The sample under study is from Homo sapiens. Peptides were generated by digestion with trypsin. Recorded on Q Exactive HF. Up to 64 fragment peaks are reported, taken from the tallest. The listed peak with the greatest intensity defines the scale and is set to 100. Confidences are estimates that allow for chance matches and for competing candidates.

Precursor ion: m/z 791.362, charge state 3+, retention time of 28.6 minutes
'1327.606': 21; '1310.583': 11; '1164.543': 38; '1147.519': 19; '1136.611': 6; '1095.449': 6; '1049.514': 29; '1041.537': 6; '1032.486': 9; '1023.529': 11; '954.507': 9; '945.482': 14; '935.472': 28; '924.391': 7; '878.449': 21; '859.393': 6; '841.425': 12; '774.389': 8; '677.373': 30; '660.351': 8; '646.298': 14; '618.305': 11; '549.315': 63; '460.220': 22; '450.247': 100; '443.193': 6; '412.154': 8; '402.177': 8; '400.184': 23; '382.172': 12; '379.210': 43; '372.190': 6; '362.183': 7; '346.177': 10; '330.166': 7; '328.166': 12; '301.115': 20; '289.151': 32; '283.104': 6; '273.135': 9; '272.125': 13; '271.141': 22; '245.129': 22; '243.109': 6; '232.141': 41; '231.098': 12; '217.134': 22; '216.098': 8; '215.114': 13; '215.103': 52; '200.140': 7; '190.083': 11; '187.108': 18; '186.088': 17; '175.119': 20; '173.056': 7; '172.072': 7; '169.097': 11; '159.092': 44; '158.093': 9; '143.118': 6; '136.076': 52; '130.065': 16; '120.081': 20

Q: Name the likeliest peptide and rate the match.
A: VDGQPFTNWYDNGSNQVAFGR
Probability: 99%
Runners-up: none found

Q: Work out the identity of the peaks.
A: 450.247 [y4], 549.315 [y5], 136.076 [Imm-Y], 215.103 [b2], 159.092 [Imm-W], 379.210 [y3], 232.141 [y2], 1164.543 [y11], 677.373 [y6], 1049.514 [y10], 935.472 [y9], 400.184 [b4], 217.134 [internal-PF-28], 460.220 [internal-PFTN], 245.129 [internal-PF], 878.449 [y8], 1327.606 [y12], 301.115 [internal-DGQ], 175.119 [y1], 120.081 [Imm-F], 1147.519 [y11-17], 187.108 [a2], 186.088 [internal-GQ], 646.298 [internal-PFTNW], 272.125 [b3], 215.114 [y2-17], 328.166 [internal-PFT-18], 382.172 [b4-18], 1310.583 [y12-17], 346.177 [internal-PFT], 1032.486 [y10-17], 158.093 [y1-17], 402.177 [internal-TNW], 774.389 [y7-17], 660.351 [y6-17], 216.098 [internal-TN], 172.072 [internal-NG], 362.183 [y3-17], 173.056 [internal-DG], 859.393 [b8], 372.190 [a4], 243.109 [internal-NQ]

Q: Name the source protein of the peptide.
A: Pancreatic alpha-amylase (AMY2A, P04746), residues 416 to 436 (shared; other genes: 2).

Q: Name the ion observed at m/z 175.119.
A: The ion y1 gives the peak at m/z 175.119; it corresponds to the last residue (R), charge 1+.